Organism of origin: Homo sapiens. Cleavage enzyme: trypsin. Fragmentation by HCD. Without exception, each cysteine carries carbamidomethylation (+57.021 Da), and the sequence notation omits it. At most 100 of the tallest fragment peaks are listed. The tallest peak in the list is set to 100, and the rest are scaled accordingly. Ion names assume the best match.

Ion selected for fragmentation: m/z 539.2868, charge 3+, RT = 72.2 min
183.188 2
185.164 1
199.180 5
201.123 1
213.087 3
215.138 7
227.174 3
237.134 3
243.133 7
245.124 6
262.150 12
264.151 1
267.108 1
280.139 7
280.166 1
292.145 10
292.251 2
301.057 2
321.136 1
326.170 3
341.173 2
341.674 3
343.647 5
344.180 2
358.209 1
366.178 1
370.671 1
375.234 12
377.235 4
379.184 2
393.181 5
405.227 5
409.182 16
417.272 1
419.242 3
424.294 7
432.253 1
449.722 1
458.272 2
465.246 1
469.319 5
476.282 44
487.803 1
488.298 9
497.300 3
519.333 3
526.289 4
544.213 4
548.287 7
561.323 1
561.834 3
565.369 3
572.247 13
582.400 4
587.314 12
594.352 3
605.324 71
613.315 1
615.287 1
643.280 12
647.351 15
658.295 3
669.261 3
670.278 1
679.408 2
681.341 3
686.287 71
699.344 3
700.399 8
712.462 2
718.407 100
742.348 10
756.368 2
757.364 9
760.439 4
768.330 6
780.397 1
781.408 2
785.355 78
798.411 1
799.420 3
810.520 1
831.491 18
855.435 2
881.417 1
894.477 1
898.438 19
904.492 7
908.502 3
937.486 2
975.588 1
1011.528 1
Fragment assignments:
262.150  y2+
375.234  y3+
476.282  y4+
605.324  y5+
718.407  y6+
831.491  y7+
280.139  b2+
409.182  b3+
572.247  b4+
686.287  b5+
343.647  b5++
785.355  b6+
393.181  b6++
898.438  b7+
449.722  b7++
1011.528  b8+
245.124  y2-NH3+
358.209  y3-NH3+
458.272  y4-H2O+
587.314  y5-H2O+
700.399  y6-H2O+
669.261  b5-NH3+
768.330  b6-NH3+
881.417  b7-NH3+
658.295  a5+
757.364  a6+
199.180  int LL-CO
201.123  int LS
215.138  int TL
227.174  int LL
243.133  int LE
267.108  int HE
326.170  int LET-H2O
344.180  int LET
544.213  int HEYN
Proposed peptides: {"[Carbamyl]-VHEYNVLLETLSR": 0.99}
Modifications: carbamylation on the N-terminus; Elemental formula: C71H114N20O23; Error: +1.2 ppm; Explained intensity: 75%; Backbone bonds with an ion: 10 of 12; Protein: Alpha-2-macroglobulin receptor-associated protein (LRPAP1, P30533); Location: 183-195; Species: Homo sapiens